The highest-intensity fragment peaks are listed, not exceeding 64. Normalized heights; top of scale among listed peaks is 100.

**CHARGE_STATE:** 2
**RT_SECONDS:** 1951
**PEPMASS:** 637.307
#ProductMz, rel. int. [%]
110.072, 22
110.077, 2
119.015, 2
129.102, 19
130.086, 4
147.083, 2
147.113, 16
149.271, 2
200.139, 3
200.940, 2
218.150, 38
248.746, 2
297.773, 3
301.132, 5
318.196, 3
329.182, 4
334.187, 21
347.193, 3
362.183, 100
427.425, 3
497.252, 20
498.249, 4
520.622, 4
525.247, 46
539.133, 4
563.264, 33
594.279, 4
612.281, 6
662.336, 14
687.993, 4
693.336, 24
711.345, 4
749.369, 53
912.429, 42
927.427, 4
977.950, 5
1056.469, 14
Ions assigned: {"y1 +K": 147.113, "y2 +A": 218.150, "y3 +E": 347.193, "y5 +SE": 563.264, "y6 +V": 662.336, "y7 +S": 749.369, "y8 +Y": 912.429, "b3 +(pyro)-QLH": 362.183, "b4 +Y": 525.247, "b5 +S": 612.281, "b6 +V": 711.345, "b8 +SE": 927.427, "b9 +E": 1056.469, "y1-H2O": 129.102, "y1-NH3": 130.086, "y2-H2O": 200.139, "y3-H2O": 329.182, "b6-H2O": 693.336, "a3": 334.187, "a4": 497.252, "int(HY)": 301.132, "H immonium": 110.072}
Sequences that fit: {"(pyro)-QLHYSVSEEAK": "99%"}
PTMs: cyclisation to pyroglutamate on the N-terminus
Explained intensity: 92%
Cleavages seen: 7 of 10
Precursor neutral mass: 1272.599 Da
Residues the ladder does not order: Q1-H3, S7-E8

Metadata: Taxonomy: Homo sapiens. Which fragmentation method? HCD.